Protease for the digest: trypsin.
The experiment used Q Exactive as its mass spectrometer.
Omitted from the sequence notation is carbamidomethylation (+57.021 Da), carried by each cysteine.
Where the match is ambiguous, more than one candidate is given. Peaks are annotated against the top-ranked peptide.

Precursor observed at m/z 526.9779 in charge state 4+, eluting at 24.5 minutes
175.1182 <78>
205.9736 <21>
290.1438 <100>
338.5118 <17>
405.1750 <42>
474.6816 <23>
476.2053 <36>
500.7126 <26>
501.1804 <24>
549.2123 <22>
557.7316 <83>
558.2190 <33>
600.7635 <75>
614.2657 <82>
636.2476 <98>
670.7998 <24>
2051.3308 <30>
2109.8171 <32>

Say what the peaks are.
175.1182 -> y1 +R; 290.1438 -> y2 +D; 405.1750 -> y3 +D; 476.2053 -> y4 +A; 636.2476 -> y5 +C; 557.7316 -> b9++; 614.2657 -> b10++ +L; 670.7998 -> b11++ +L; 549.2123 -> b9-NH3++

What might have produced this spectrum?
INKECCHGDLLECADDR
Reliability: 99%